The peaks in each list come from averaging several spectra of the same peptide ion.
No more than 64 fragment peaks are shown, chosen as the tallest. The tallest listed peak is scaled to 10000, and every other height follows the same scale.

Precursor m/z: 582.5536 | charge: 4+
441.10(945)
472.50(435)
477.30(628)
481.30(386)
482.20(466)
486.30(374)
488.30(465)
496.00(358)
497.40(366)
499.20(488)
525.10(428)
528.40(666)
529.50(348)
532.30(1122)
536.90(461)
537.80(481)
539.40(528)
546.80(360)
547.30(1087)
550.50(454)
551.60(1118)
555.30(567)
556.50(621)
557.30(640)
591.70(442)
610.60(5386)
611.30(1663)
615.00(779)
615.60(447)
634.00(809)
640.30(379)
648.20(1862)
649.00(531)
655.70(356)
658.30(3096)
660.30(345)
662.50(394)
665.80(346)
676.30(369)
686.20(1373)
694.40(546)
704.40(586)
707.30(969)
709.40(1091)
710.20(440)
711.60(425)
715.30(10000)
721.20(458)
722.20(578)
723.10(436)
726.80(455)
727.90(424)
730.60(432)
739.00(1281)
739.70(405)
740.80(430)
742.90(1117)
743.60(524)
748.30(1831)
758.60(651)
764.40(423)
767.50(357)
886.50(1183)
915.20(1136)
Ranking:
* IASNLGPM(ox)VISDGLHVPHPSNR (prob. 99%)
PTMs: oxidation on M8 | Elemental formula: C100H163N31O31S | Bond coverage: 7 of 21 | Protein's organism: Schizosaccharomyces pombe
Explained peaks: 556.50 b6, 610.60 y5 or y17^3+, 648.20 y18^3+, 658.30 y12^2+, 686.20 y19^3+, 707.30 y6, 715.30 y13^2+ or y20^3+, 739.00 y21^3+, 886.50 y16^2+, 915.20 y17^2+

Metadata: organism=Schizosaccharomyces pombe. Fragment ions were generated by CID. Fragment tolerance: 0.5 m/z.